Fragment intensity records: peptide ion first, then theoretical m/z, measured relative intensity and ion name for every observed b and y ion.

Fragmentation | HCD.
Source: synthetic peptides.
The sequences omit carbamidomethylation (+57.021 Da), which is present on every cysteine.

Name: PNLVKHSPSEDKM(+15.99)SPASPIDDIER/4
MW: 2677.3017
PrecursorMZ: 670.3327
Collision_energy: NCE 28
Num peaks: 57
175.1190 5 y1
212.1030 16 b2
304.1616 3 y2
325.1870 9 b3
345.2083 2 b6++
380.6954 1 y6++
388.7243 17 b7++
417.2456 10 y3
424.2554 5 b4
429.2218 100 y7++
437.2507 1 b8++
472.7378 24 y8++
480.7667 1 b9++
522.9242 5 b14+++
532.2725 14 y4
545.2880 2 b10++
552.3504 3 b5
555.2751 4 b15+++
556.7828 10 y10++
578.9542 16 b16+++
600.2988 2 y11++
602.8015 3 b11++
607.9648 36 b17+++
634.9632 14 y17+++
640.3157 21 b18+++
647.2995 59 y5
663.9738 3 y18+++
666.8489 12 b12++
678.0104 7 b19+++
689.4093 2 b6
709.6602 4 y19+++
716.3528 3 b20+++
737.8640 2 y13++
740.3666 2 b13++
752.3585 5 y20+++
754.6951 3 b21+++
760.3835 19 y6
776.4413 8 b7
783.8827 8 b14++
785.3813 6 y21+++
795.3774 2 y14++
823.0760 10 y22+++
832.4091 1 b15++
835.4040 1 b23+++
857.4363 52 y7
859.8987 3 y15++
861.0903 8 y23+++
867.9276 13 b16++
911.4436 31 b17++
944.4683 15 y8
951.9411 10 y17++
995.4572 3 y18++
1015.5055 4 y9
1016.5120 3 b19++
1112.5582 4 y10
1199.5902 2 y11
1204.5957 1 b11

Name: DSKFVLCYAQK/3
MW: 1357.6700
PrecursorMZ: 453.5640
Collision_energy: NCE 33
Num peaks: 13
147.1128 94 y1
203.0663 13 b2
255.1396 15 y4++
275.1714 36 y2
331.1612 25 b3
335.1549 11 y5++
346.2085 92 y3
478.2296 74 b4
577.2980 100 b5
669.3025 88 y5
690.3821 24 b6
782.3865 14 y6
1013.4761 5 b8

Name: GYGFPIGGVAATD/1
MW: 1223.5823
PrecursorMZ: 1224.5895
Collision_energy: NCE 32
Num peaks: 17
221.0921 43 b2
235.0925 25 y2
278.1135 100 b3
306.1296 11 y3
377.1667 9 y4
425.1819 23 b4
476.2351 8 y5
522.2347 31 b5
590.2780 28 y7
635.3188 26 b6
692.3402 12 b7
703.3621 8 y8
749.3617 13 b8
800.4149 93 y9
848.4301 16 b9
919.4672 9 b10
947.4833 6 y10

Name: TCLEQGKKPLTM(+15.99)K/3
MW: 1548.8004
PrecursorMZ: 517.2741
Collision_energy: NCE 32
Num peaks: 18
147.1128 22 y1
262.0856 44 b2
294.1482 3 y2
303.1700 13 y5++
367.2175 5 y6++
375.1697 6 b3
395.1959 6 y3
459.7757 3 y8++
473.2448 4 b8++
504.2122 5 b4
508.2799 3 y4
523.8050 10 y9++
588.3263 24 y10++
605.3327 26 y5
644.8683 100 y11++
724.8836 33 y12++
733.4277 5 y6
918.5441 4 y8

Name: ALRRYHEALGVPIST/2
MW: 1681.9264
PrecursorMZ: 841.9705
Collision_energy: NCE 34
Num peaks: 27
120.0655 2 y1
185.1284 2 b2
207.0975 12 y2
320.1816 4 y3
341.2296 8 b3
417.2344 63 y4
463.7514 27 b7++
497.3307 7 b4
499.2700 19 b8++
516.3028 2 y5
555.8120 17 b9++
584.3227 100 b10++
633.8569 62 b11++
660.3940 14 b5
682.3833 42 b12++
738.9254 19 b13++
749.9099 3 y13++
757.4454 1 y8
782.4413 14 b14++
797.4529 5 b6
926.4955 8 b7
997.5327 2 b8
1023.5469 2 y10
1110.6167 1 b9
1167.6382 10 b10
1266.7065 10 b11
1342.7114 3 y12

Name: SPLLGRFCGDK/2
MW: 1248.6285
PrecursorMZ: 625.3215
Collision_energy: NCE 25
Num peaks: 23
147.1128 45 y1
185.0921 31 b2
262.1397 10 y2
298.1761 72 b3
319.1612 20 y3
411.2602 33 b4
468.2816 4 b5
476.7371 15 y8++
479.1919 9 y4
533.2791 61 y9++
552.2687 23 b10++
581.8055 90 y10++
624.3828 15 b6
626.2603 11 y5
771.4512 8 b7
782.3614 6 y6
839.3829 100 y7
931.4818 16 b8
952.4669 57 y8
988.5033 9 b9
1065.5510 32 y9
1103.5303 61 b10
1162.6038 3 y10

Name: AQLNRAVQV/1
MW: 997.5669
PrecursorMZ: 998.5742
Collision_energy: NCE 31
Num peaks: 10
200.1030 52 b2
246.1448 11 y2
313.1870 24 b3
427.2299 15 b4
572.3515 22 y5
583.3311 100 b5
654.3682 30 b6
686.3944 12 y6
753.4366 30 b7
881.4952 54 b8

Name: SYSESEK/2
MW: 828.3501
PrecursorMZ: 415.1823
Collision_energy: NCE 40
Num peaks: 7
147.1128 100 y1
251.1026 15 b2
276.1554 31 y2
363.1874 91 y3
492.2300 13 y4
579.2620 81 y5
742.3254 3 y6

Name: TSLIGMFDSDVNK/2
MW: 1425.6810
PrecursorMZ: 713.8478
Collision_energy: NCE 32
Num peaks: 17
147.1128 4 y1
189.0870 21 b2
261.1557 23 y2
302.1711 35 b3
360.2242 11 y3
415.2551 4 b4
472.2766 2 b5
475.2511 7 y4
478.2131 1 y8++
562.2831 19 y5
563.2659 4 y10++
603.3171 1 b6
824.3785 31 y7
955.4189 16 y8
1012.4404 100 y9
1125.5245 30 y10
1238.6085 5 y11

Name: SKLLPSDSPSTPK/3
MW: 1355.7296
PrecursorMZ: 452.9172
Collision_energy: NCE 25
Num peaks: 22
147.1128 31 y1
216.1343 20 b2
244.1656 32 y2
265.1526 58 y5++
270.1812 9 b5++
308.6687 27 y6++
329.2183 14 b3
345.2133 10 y3
371.2107 7 b7++
414.7267 7 b8++
432.2453 22 y4
442.3024 78 b4
458.2245 38 y9++
514.7666 4 y10++
529.2980 100 y5
539.3552 4 b5
557.2930 4 b11++
616.3301 41 y6
731.3570 34 y7
741.4141 30 b7
818.3890 19 y8
828.4462 6 b8

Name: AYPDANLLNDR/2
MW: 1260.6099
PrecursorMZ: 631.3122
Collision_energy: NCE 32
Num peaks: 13
175.1190 18 y1
235.1077 10 b2
290.1459 4 y2
404.1888 17 y3
447.1874 1 b4
514.2620 100 y9++
517.2729 34 y4
595.7936 3 y10++
630.3569 18 y5
744.3999 23 y6
815.4370 44 y7
930.4639 38 y8
1027.5167 55 y9

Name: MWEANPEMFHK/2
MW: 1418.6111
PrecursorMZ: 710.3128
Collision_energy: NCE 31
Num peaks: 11
147.1128 9 y1
284.1717 31 y2
318.1271 74 b2
431.2401 21 y3
447.1697 29 b3
562.2806 17 y4
788.3760 100 y6
902.4189 51 y7
973.4560 71 y8
1102.4987 93 y9
1288.5779 9 y10